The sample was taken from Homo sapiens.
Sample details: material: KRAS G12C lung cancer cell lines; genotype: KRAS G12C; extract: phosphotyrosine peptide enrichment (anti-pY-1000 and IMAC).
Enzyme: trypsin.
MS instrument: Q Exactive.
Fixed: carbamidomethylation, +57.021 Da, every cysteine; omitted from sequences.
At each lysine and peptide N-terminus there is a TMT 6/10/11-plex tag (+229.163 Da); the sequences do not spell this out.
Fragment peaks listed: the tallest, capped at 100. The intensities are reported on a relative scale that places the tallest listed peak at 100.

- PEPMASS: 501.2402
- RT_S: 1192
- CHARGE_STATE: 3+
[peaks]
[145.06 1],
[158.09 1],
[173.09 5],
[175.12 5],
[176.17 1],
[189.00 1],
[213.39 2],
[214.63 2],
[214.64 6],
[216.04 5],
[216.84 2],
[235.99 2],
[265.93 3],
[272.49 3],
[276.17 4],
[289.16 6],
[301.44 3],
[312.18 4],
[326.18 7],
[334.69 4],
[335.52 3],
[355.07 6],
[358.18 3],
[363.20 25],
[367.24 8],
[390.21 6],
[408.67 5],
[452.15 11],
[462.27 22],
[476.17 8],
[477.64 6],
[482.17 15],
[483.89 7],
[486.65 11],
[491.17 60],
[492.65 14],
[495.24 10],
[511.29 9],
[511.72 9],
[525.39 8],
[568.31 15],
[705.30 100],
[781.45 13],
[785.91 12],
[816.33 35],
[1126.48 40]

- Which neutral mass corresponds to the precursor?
  Taking the proton mass 1.00728 off the m/z and then multiplying by 3 gives 1500.699 Da.

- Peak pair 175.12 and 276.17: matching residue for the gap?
  With a residue mass of 101.05, threonine (T) matches the gap of 101.05.

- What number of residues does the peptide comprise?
  Residue count: 11.

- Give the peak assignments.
  internal GS = 145.06; y1-17 = 158.09; y1 = 175.12; imm Y(ph) = 216.04; y2 = 276.17; b5-18(2+) = 326.18; y3 = 363.20; b6-18(2+) = 390.21; y6-17(2+) = 408.67; y4 = 462.27; prec-18(3+) = 495.24; b3 = 511.29; b7-18(2+) = 511.72; b4 = 568.31; y5 = 705.30; y6-17 = 816.33

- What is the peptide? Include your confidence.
  HGSGTQY[Phospho]VSTR
Assignment confidence: probable
Next best: HGSGT[Phospho]QYVSTR (outside chance)
Positional isomers that this scan does not fully resolve.

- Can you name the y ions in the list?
  y1, y2, y3, y4 and y5.

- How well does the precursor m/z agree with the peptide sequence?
  We calculate m/z 501.2381, so the error is +4.2 ppm.

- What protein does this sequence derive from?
  Protein ARK2N (ARK2N, Q96B23), residues 359 to 369.